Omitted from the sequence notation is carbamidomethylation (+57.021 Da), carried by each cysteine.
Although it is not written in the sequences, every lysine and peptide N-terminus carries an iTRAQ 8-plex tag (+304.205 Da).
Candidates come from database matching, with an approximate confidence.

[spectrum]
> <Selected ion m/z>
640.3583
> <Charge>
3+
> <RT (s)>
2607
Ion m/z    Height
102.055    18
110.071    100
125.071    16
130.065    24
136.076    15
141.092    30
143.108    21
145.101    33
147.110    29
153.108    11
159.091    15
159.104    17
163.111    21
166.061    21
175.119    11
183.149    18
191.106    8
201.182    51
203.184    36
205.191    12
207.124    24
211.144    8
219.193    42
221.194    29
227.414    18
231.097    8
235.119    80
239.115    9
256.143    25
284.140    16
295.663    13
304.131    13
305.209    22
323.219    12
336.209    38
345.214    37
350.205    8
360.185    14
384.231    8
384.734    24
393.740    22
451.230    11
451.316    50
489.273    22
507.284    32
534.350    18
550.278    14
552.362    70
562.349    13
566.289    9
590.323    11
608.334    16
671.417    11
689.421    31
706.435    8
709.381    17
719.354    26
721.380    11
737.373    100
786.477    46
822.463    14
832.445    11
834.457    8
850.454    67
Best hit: W(+15.99)TELPWPHTK, probable
Molecular formula: C77[13C]14H135N21[15N]2O22
Theoretical neutral mass: 1918.0562 Da
Intensity explained: 60%
Precursor neutral mass: 1918.053 Da
Order taken from the database: P5-W6
Annotation: 451.316 is y1+, 552.362 is y2+, 689.421 is y3+, 345.214 is y3++, 786.477 is y4+, 393.740 is y4++, 507.284 is b1+, 608.334 is b2+, 737.373 is b3+, 850.454 is b4+, 534.350 is y2-H2O+, 671.417 is y3-H2O+, 336.209 is y3-H2O++, 384.734 is y4-H2O++, 590.323 is b2-H2O+, 832.445 is b4-H2O+, 709.381 is a3+, 822.463 is a4+, 183.149 is LP-CO internal, 207.124 is PH-CO internal, 211.144 is LP internal, 231.097 is TE internal, 235.119 is PH internal, 239.115 is HT internal, 256.143 is PW-CO internal, 284.140 is PW internal, 102.055 is imm E, 110.071 is imm H, 159.091 is imm W, 305.209 is cleaved tag

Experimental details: The sample was sourced from Capra hircus. Sample conditions: strain: Anhui white goat; material: ovary; itraq mix: prepubertal and pubertal ovaries. The digestion used trypsin. The measurements were made on Q Exactive HF.